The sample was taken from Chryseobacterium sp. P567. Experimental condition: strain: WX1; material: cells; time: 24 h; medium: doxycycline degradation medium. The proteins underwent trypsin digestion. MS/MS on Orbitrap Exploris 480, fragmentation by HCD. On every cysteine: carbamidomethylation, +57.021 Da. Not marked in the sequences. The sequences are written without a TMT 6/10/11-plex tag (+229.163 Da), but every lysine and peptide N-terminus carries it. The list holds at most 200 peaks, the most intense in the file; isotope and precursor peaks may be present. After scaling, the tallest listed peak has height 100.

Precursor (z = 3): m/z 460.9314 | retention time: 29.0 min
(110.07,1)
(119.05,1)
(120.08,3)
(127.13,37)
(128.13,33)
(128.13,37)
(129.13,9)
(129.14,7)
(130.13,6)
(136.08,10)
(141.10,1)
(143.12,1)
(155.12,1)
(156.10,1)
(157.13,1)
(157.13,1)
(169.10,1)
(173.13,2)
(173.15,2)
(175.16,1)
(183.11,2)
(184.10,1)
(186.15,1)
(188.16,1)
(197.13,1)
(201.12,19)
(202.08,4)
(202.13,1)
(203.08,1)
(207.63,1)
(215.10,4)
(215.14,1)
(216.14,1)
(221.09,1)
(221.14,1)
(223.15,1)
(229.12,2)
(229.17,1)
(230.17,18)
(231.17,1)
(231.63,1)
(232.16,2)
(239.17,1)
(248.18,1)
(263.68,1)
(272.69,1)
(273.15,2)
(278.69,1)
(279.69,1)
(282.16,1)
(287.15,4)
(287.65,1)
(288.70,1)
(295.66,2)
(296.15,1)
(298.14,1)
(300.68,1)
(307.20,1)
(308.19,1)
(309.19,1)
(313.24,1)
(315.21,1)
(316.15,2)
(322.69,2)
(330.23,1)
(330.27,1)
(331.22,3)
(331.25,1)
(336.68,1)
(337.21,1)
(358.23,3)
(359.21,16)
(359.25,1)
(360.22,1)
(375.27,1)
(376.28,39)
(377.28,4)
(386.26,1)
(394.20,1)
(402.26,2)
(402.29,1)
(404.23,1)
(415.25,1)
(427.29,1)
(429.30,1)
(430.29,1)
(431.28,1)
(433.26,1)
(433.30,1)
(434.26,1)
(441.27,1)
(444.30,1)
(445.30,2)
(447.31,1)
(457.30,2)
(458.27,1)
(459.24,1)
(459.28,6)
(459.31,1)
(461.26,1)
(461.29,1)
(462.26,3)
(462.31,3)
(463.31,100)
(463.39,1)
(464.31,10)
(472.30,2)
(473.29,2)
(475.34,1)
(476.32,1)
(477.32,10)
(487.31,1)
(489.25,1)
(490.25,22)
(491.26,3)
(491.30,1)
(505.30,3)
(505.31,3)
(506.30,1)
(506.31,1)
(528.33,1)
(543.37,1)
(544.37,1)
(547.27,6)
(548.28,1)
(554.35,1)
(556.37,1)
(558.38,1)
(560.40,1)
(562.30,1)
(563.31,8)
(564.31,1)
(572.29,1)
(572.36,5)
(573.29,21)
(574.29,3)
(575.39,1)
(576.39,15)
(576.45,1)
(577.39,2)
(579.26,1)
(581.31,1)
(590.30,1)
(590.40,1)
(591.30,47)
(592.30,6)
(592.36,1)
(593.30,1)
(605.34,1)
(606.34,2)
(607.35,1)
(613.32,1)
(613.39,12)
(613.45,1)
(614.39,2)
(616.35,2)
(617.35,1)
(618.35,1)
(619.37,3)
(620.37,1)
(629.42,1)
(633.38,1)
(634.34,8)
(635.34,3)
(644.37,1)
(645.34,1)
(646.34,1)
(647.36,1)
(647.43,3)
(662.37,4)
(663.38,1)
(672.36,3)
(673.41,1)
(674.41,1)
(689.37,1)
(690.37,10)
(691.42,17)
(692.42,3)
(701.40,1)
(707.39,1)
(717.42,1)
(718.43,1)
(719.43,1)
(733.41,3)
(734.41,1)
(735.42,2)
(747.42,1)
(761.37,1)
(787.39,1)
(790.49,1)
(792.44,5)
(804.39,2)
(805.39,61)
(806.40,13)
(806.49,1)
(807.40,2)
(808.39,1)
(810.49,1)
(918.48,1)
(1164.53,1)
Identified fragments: 376.28 [y1 +K] | 463.31 [y2 +S] | 232.16 [y2++] | 576.39 [y3 +I] | 288.70 [y3++] | 691.42 [y4 +D] | 790.49 [y5 +V] | 359.21 [b1 +E] | 490.25 [b2 +M] | 591.30 [b3 +T] | 690.37 [b4 +V] | 805.39 [b5 +D] | 918.48 [b6 +I] | 359.25 [y1-NH3] | 445.30 [y2-H2O] | 223.15 [y2-H2O++] | 558.38 [y3-H2O] | 279.69 [y3-H2O++] | 337.21 [y4-H2O++] | 573.29 [b3-H2O] | 672.36 [b4-H2O] | 787.39 [b5-H2O] | 331.22 [a1] | 563.31 [a3] | 662.37 [a4] | 173.13 [internal TV-CO] | 183.11 [internal TV-H2O] | 201.12 [internal TV] | 215.10 [internal VD] | 229.12 [internal DI] | 298.14 [internal TVD-H2O] | 316.15 [internal TVD] | 230.17 [tag ion] | 127.13 [reporter ion] | 128.13 [reporter ion] | 128.13 [reporter ion] | 129.13 [reporter ion] | 129.14 [reporter ion] | 130.13 [reporter ion] | 202.13 [internal TV iso1] | 231.17 [tag ion iso1] | 360.22 [b1 iso1] | 377.28 [y1 iso1] | 464.31 [y2 iso1] | 491.26 [b2 iso1] | 564.31 [a3 iso1] | 574.29 [b3-H2O iso1] | 577.39 [y3 iso1] | 592.30 [b3 iso1] | 593.30 [b3 iso2] | 663.38 [a4 iso1] | 692.42 [y4 iso1] | 806.40 [b5 iso1] | 807.40 [b5 iso2]
Ranking:
1. EMTVDISK (99%)
Modified residues: only the fixed ones | Elemental formula: C54[13C]8H107N11[15N]2O19S | Monoisotopic mass: 1379.7736 Da | Precursor mass error: -0.9 ppm | Intensity explained: 75% | Measured neutral mass: 1379.772 Da
Likely also present: QTIYGITK, 3+, precursor 461.29. Ions: 459.28 [b2] | 477.32 [y2] | 572.36 [b3] | 590.40 [y3] | 647.43 [y4] | 735.42 [b4] | 792.44 [b5] | 810.49 [y5]